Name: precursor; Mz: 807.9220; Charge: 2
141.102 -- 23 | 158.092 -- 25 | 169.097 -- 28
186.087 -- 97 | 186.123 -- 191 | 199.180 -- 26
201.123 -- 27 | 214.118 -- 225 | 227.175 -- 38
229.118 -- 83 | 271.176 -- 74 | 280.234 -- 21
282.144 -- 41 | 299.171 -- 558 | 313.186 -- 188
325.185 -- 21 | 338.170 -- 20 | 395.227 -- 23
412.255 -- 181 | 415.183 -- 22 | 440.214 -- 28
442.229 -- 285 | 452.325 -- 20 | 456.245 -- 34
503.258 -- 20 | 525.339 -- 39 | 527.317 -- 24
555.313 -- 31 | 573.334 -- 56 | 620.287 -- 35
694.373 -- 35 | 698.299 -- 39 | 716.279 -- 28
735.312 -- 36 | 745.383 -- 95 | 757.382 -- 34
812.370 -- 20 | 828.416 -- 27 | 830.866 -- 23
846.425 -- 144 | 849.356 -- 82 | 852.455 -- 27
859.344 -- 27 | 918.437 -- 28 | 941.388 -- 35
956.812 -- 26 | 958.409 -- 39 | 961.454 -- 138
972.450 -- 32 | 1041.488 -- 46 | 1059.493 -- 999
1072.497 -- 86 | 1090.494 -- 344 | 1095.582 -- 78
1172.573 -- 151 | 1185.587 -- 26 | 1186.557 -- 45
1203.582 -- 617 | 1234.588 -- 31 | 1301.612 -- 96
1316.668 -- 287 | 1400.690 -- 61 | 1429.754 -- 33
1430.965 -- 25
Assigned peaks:
573.334: y5
745.383: y7
846.425: y8
961.454: y9
1090.494: y10
1203.582: y11
1316.668: y12
1429.754: y13
186.087: b2
299.171: b3
412.255: b4
525.339: b5
828.416: y8-H2O
1072.497: y10-H2O
1186.557: y11-NH3
282.144: b3-NH3
395.227: b4-NH3
158.092: a2
271.176: a3
199.180: int. LI-CO
227.175: int. LI
Best match: NALIIEDTGDNNVVK
Match probability: 99%
Close rivals: none
Molecular formula: C68H115N19O26; Monoisotopic mass: 1613.8261 Da; Error: +2.1 ppm; Backbone bonds with an ion: 8 of 14; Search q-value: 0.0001; Protein: Transcription elongation factor GreA (greA, P64283); Location: 74-88; Organism: Staphylococcus aureus; Order not shown by the fragments: N1-A2, G9-D10, N11-K15
Another precursor seems to contribute: NVVEIPLNDEEQSK, 2+, precursor 807.40. Ions: b2 214.118, b3 313.186, b4 442.229, b5 555.313, y5 620.287, y6 735.312, y7 849.356, y9 1059.493, y10 1172.573, y11 1301.612, y12 1400.690

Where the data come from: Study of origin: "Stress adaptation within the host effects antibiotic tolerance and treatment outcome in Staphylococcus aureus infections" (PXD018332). Sample source (organism): Staphylococcus aureus. Sample conditions: extract: insoluble protein fraction, trypsin digest. Enzymatic digestion was performed using trypsin. These spectra were measured on Q Exactive.